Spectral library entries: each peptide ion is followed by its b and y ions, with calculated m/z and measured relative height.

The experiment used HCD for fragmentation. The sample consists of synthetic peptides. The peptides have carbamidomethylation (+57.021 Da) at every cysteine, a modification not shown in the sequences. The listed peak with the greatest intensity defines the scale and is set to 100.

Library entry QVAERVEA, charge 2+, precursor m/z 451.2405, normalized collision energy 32
228.1343 (3) "b2"
342.1954 (1) "b6++"
406.7167 (12) "b7++"
474.2671 (10) "y4"
584.3151 (1) "b5"
603.3097 (23) "y5"
674.3468 (100) "y6"
773.4152 (9) "y7"

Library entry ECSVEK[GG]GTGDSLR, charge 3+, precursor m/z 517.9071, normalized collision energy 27
175.1190 (8) "y1"
288.2030 (3) "y2"
290.0805 (20) "b2"
324.6692 (9) "y6++"
375.2350 (27) "y3"
377.1125 (4) "b3"
424.1844 (2) "b6++"
474.2489 (52) "y8++"
476.1810 (4) "b4"
490.2620 (22) "y4"
538.7702 (29) "y9++"
547.2834 (100) "y5"
588.3044 (15) "y10++"
605.2236 (6) "b5"
631.8204 (46) "y11++"
648.3311 (43) "y6"
705.3526 (93) "y7"
711.8357 (7) "y12++"
904.3829 (2) "b7"
947.4905 (8) "y8"
1076.5331 (6) "y9"

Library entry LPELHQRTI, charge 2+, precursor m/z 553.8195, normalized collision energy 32
132.1019 (4) "y1"
211.1441 (6) "b2"
327.6877 (6) "y5++"
340.1867 (15) "b3"
384.2298 (9) "y6++"
389.2507 (5) "y3"
437.7483 (2) "b7++"
448.7511 (5) "y7++"
453.2708 (2) "b4"
488.2722 (6) "b8++"
497.2774 (100) "y8++"
517.3093 (16) "y4"
590.3297 (2) "b5"
654.3682 (32) "y5"
767.4523 (22) "y6"
896.4948 (24) "y7"
993.5476 (12) "y8"

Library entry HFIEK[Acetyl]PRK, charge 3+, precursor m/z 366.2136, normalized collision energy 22
147.1128 (7) "y1"
200.6370 (20) "y3++"
285.1346 (42) "b2"
285.6897 (68) "y4++"
349.1870 (10) "b5++"
350.2110 (10) "y5++"
398.2187 (22) "b3"
400.2667 (100) "y3"
406.7531 (46) "y6++"
475.7640 (10) "b7++"
480.2873 (79) "y7++"
527.2612 (41) "b4"
570.3722 (14) "y4"
697.3668 (9) "b5"
699.4148 (30) "y5"

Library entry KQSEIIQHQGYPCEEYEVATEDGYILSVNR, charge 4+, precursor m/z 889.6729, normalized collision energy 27
175.1190 (7) "y1"
289.1619 (13) "y2"
388.2303 (13) "y3"
475.2623 (80) "y4"
588.3464 (87) "y5"
633.8199 (7) "y11++"
656.8359 (53) "b11++"
701.4304 (53) "y6"
707.3178 (13) "b17+++"
740.3406 (7) "b18+++"
785.3776 (13) "b13++"
797.7022 (13) "b20+++"
849.8989 (33) "b14++"
864.4938 (20) "y7"
914.4202 (40) "b15++"
921.5153 (40) "y8"
995.9518 (27) "b16++"
1028.4854 (13) "y26+++"
1036.5422 (53) "y9"
1060.4731 (100) "b17++"
1110.0073 (60) "b18++"
1145.5259 (33) "b19++"
1165.5848 (20) "y10"
1266.6324 (27) "y11"
1312.6644 (7) "b11"
1337.6696 (20) "y12"
1346.5952 (27) "b23++"
1428.1268 (40) "b24++"
1429.1404 (27) "y24++"

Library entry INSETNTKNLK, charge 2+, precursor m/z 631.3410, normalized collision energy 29
147.1128 (19) "y1"
228.1343 (51) "b2"
260.1969 (6) "y2"
315.1663 (13) "b3"
374.2398 (14) "y3"
409.7402 (2) "y7++"
444.2089 (2) "b4"
501.7462 (2) "b9++"
502.3347 (7) "y4"
517.7775 (62) "y9++"
558.2882 (2) "b10++"
574.7990 (100) "y10++"
603.3824 (7) "y5"
717.4254 (16) "y6"
818.4730 (43) "y7"
888.4421 (6) "b8"
947.5156 (21) "y8"
1002.4850 (8) "b9"
1034.5476 (91) "y9"
1115.5691 (11) "b10"
1148.5906 (20) "y10"

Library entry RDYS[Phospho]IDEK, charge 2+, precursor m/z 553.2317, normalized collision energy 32
147.1128 (71) "y1"
272.1353 (15) "b2"
276.1554 (100) "y2"
391.1823 (17) "y3"
435.1987 (7) "b3"
830.3080 (30) "b6"
959.3506 (11) "b7"

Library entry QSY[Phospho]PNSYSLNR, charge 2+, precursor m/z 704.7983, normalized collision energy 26
175.1190 (6) "y1"
216.0979 (10) "b2"
289.1619 (13) "y2"
402.2459 (10) "y3"
459.1275 (15) "b3"
475.7382 (49) "y8++"
489.2780 (42) "y4"
597.2530 (15) "y9++"
640.7690 (4) "y10++"
652.3413 (23) "y5"
739.3734 (26) "y6"
853.4163 (11) "y7"
950.4690 (100) "y8"
1193.4987 (15) "y9"
1280.5308 (4) "y10"

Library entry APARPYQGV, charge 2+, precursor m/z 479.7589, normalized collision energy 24
118.0863 (9) "y1"
169.0972 (14) "b2"
175.1077 (42) "y2"
240.1343 (4) "b3"
303.1663 (7) "y3"
328.6794 (2) "b6++"
392.7086 (58) "b7++"
396.2354 (20) "b4"
421.2194 (39) "b8++"
444.2403 (100) "y8++"
493.2881 (1) "b5"
563.2824 (12) "y5"
656.3515 (18) "b6"
719.3835 (6) "y6"
784.4100 (47) "b7"
790.4206 (28) "y7"
841.4315 (14) "b8"
887.4734 (7) "y8"

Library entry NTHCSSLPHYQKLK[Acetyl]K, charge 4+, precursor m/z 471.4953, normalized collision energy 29
147.1128 (16) "y1"
361.8818 (25) "y8+++"
425.2633 (12) "y6++"
493.7927 (33) "y7++"
510.9414 (3) "y12+++"
542.3191 (100) "y8++"
556.6277 (15) "y13+++"
590.3103 (21) "y14+++"
598.8611 (10) "y9++"
642.3771 (3) "y10++"
685.8932 (3) "y11++"
687.2515 (7) "b6"
765.9085 (11) "y12++"
849.5193 (18) "y6"
1083.6310 (3) "y8"

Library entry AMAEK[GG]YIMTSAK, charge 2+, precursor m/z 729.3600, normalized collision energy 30
147.1128 (18) "y1"
203.0849 (58) "b2"
218.1499 (15) "y2"
274.1220 (27) "b3"
305.1819 (27) "y3"
403.1646 (8) "b4"
406.2296 (38) "y4"
528.2813 (30) "y8++"
537.2701 (65) "y5"
592.8026 (16) "y9++"
628.3212 (58) "y10++"
645.3025 (13) "b5"
650.3542 (52) "y6"
693.8414 (19) "y11++"
808.3658 (10) "b6"
813.4175 (100) "y7"
921.4499 (8) "b7"
1052.4904 (5) "b8"
1055.5554 (50) "y8"
1153.5381 (2) "b9"
1184.5980 (31) "y9"
1240.5701 (2) "b10"
1255.6351 (51) "y10"

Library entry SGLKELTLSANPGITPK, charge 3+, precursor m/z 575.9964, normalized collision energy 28
145.0608 (1) "b2"
147.1128 (2) "y1"
244.1656 (14) "y2"
258.1448 (2) "b3"
306.6894 (37) "y6++"
345.2133 (14) "y3"
363.7109 (8) "y7++"
365.2107 (5) "b7++"
421.7527 (4) "b8++"
458.2973 (2) "y4"
465.2687 (11) "b9++"
499.2875 (2) "y10++"
515.3188 (10) "y5"
557.8088 (2) "b11++"
612.3715 (100) "y6"
628.3665 (13) "b6"
726.4145 (33) "y7"
729.4141 (36) "b7"
734.9221 (1) "y14++"
797.4516 (17) "y8"
842.4982 (24) "b8"
884.4836 (29) "y9"
929.5302 (9) "b9"
997.5677 (4) "y10"
1000.5673 (9) "b10"
1114.6102 (5) "b11"

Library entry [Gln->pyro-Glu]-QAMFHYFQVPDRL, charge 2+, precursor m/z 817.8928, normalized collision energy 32
288.2030 (33) "y2"
314.1169 (19) "b3"
500.2827 (75) "y4"
587.8038 (43) "y9++"
598.2442 (89) "b5"
599.3511 (28) "y5"
661.3380 (10) "y10++"
727.4097 (37) "y6"
752.3455 (12) "b12++"
761.3076 (58) "b6"
874.4781 (97) "y7"
908.3760 (14) "b7"
1036.4346 (28) "b8"
1037.5415 (100) "y8"
1135.5029 (23) "b9"
1174.6003 (32) "y9"

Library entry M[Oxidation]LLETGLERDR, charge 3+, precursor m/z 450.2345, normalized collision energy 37
175.1190 (68) "y1"
223.6271 (18) "y3++"
261.1267 (11) "b2"
288.1484 (2) "y4++"
290.1459 (12) "y2"
344.6905 (4) "y5++"
373.2012 (25) "y6++"
374.2108 (6) "b3"
423.7250 (89) "y7++"
446.2470 (4) "y3"
488.2463 (70) "y8++"
544.7884 (100) "y9++"
575.2896 (4) "y4"
601.3304 (21) "y10++"
688.3737 (1) "y5"
745.3951 (4) "y6"
846.4428 (5) "y7"
975.4854 (2) "y8"